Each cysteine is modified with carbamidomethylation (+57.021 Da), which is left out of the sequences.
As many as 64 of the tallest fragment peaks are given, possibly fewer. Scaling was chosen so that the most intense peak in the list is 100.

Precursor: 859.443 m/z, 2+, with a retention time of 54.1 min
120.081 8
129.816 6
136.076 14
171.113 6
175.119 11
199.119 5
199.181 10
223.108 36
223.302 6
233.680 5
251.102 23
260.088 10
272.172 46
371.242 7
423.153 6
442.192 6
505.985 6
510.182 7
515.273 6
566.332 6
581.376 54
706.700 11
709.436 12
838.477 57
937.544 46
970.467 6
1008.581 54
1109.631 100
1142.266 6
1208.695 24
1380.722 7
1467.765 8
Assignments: 136.076 [Imm-Y], 171.113 [int AV], 175.119 [y1], 223.108 [a2], 251.102 [b2], 260.088 [int SGD], 272.172 [y2], 371.242 [y3], 423.153 [int YSGD], 510.182 [b5], 581.376 [y5], 709.436 [y6], 838.477 [y7], 937.544 [y8], 1008.581 [y9], 1109.631 [y10], 1208.695 [y11], 1467.765 [y14]
Rank 1: SYSGDVTAVEQPIVPR 0.99
Elemental formula: C75H120N20O26
Intensity explained: 85%
Cleavages seen: 11 of 15
From protein: Paired mesoderm homeobox protein 1 (PRRX1, P54821)
Location: 167-182
Order not shown by the fragments: S1-Y2, S3-D5, P12-I13

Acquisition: Organism(s): Homo sapiens. Sample conditions: strain: primary adipose-derived stem cells; medium: StemPro E8 serum- and albumin-free medium; time: 24 h preconditioning; method: nanoUPLC C18 reversed phase, Q Exactive Plus, positive mode, label-free. Digestion of the proteins employed trypsin. Fragmentation method: HCD.